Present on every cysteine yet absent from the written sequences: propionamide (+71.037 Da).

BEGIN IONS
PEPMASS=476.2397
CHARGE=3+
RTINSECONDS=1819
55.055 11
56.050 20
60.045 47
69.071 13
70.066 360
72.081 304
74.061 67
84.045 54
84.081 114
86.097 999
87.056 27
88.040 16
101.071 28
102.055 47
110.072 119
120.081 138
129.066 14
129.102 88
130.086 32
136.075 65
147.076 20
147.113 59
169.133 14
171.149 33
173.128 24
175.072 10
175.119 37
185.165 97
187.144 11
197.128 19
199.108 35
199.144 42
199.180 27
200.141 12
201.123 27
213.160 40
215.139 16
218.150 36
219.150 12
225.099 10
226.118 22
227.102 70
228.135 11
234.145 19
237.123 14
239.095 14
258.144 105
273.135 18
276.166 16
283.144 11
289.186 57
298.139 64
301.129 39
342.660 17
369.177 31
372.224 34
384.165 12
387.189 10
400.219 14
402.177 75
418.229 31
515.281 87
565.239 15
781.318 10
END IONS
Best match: TYHYFSLPEAAK (high)
PTMs: none | Elemental formula: C68H95N15O19 | Calculated mass: 1425.6929 Da | Bond coverage: 7 of 11 | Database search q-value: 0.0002 | Observed mass: 1425.697 Da | Stretches of unproven order: T1-H3, F5-L7
What each peak is:
147.113  y1
74.061  y1²⁺
218.150  y2
289.186  y3
418.229  y4
515.281  y5
258.144  y5²⁺
402.177  b3
565.239  b4
129.102  y1-H2O
130.086  y1-NH3
200.141  y2-H2O
201.123  y2-NH3
400.219  y4-H2O
384.165  b3-H2O
237.123  a2
199.108  internal PE-CO
227.102  internal PE
273.135  internal YH-CO
298.139  internal PEA
301.129  internal YH
369.177  internal PEAA
60.045  immonium S
70.066  immonium P
84.045  immonium E-H2O
84.081  immonium K-NH3
86.097  immonium L/I
102.055  immonium E
110.072  immonium H
120.081  immonium F
136.075  immonium Y

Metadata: Protein digestion was performed with trypsin. These are HCD spectra acquired on Q Exactive HF.